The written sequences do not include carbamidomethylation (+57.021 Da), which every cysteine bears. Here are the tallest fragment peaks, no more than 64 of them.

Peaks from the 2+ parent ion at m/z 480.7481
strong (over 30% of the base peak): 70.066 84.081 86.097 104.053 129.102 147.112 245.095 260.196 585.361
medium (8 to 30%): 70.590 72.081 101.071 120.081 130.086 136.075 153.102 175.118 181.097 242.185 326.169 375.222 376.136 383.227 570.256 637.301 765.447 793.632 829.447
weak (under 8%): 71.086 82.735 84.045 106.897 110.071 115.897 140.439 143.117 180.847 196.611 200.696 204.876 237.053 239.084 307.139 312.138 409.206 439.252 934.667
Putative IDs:
#1 MPM[Oxidation]PIDLK (prob. 0.50)
#2 M[Oxidation]PMPIDLK (prob. 0.45)
Observed mass: 959.482 Da
Ion assignments for the leading candidate: {"P immonium": 70.066, "K-NH3 immonium": 84.081, "L/I immonium": 86.097, "M immonium": 104.053, "y1-H2O": 129.102, "y1-NH3": 130.086, "y1": 147.112, "y2-H2O": 242.185, "internal PM[Oxidation]": 245.095, "y2": 260.196, "b3-CH4SO": 312.138, "internal PID": 326.169, "y3": 375.222, "b3": 376.136, "internal PIDL": 439.252, "internal PM[Oxidation]PID": 570.256, "y5": 585.361, "b6-CH4SO": 637.301, "y7-CH4SO": 765.447, "y7": 829.447}

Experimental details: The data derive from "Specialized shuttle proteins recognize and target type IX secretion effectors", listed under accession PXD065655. Sample source (organism): Flavobacterium johnsoniae. Conditions of this sample: strain: CJ1827 (streptomycin-resistant derivative of ATCC 17061); material: cell lysate; medium: Casitone Yeast Extract (CYE); extract: anti-GFP co-immunoprecipitation after DSSO cross-linking. Digested with trypsin. MS used: Q Exactive Plus. Where isotope peaks gave a fragment's charge, it was converted to its singly charged m/z.